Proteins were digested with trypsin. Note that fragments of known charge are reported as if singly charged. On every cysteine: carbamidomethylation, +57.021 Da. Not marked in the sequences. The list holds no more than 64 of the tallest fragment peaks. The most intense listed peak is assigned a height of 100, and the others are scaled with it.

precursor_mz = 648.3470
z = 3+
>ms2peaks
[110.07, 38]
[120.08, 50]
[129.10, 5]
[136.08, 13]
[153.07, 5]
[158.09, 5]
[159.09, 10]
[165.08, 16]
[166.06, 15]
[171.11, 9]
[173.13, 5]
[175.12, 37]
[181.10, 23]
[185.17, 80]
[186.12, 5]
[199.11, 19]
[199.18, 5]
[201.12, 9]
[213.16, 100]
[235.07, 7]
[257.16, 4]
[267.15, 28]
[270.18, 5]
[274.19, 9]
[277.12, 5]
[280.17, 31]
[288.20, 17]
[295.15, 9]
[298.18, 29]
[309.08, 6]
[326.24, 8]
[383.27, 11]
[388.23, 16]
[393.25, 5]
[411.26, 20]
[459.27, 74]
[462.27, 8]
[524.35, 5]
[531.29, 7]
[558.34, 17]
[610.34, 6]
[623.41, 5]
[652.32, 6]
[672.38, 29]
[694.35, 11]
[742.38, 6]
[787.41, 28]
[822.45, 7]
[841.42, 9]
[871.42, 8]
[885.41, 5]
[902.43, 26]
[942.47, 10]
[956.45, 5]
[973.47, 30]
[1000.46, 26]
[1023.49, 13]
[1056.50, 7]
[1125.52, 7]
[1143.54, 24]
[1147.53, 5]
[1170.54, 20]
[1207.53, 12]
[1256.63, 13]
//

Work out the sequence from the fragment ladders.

Neutral precursor mass: 1942.019 Da, from m/z 648.3470 at charge 3+.

The y series is read from the C-terminus and starts from water plus a proton (19.018):
y1 175.12: +156.10 = R
y2 274.19: +99.07 = V
y3 388.23: +114.04 = N
y4 459.27: +71.04 = A
y5 558.34: +99.07 = V
y6 672.38: +114.04 = N
y7 787.41: +115.03 = D
y8 902.43: +115.02 = D
y9 973.47: +71.04 = A
y11 1207.53: +234.06 = a mass that would fit M(+15.99) + S
Delta mass, final y ion to intact peptide (MH+): 735.50 = a stretch of undetermined residues

The b ions, taken from the N-terminus, build up from a proton (1.007):
b2 213.16: +212.15 = a mass that would fit L/I + V
b3 326.24: +113.08 = L/I
b5 524.35: +198.11 = a mass that would fit P + T
b6 623.41: +99.06 = V

b 623.41 plus y 1207.53 differs from the neutral mass plus two protons by 113.09 = L/I

The steps fix [212.15]L[198.11]VL[234.06]ADDNVANVR, where a mass stands for residues that they leave open. I and L are not distinguished.

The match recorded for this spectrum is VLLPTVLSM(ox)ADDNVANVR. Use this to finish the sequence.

- VL: calculated 212.152, observed 212.15
- PT: calculated 198.100, observed 198.11
- SM(ox): calculated 234.067, observed 234.06
The whole peptide comes to 1942.019 Da, against 1942.019 measured.

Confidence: firm
Fragment annotation: 158.09 y1-17; 171.11 int(VA); 173.13 int(TV-28); 175.12 y1; 181.10 int(PT-18); 185.17 a2; 199.11 int(PT); 201.12 int(TV); 213.16 b2; 235.07 int(SM(ox)); 257.16 y2-17; 274.19 y2; 280.17 int(PTV-18); 298.18 int(PTV); 326.24 b3; 388.23 y3; 411.26 int(LPTV); 459.27 y4; 524.35 b5; 558.34 y5; 623.41 b6; 672.38 y6; 787.41 y7; 885.41 y8-17; 902.43 y8; 956.45 y9-17; 973.47 y9; 1056.50 y10-64; 1143.54 y11-64; 1207.53 y11; 1256.63 y12-64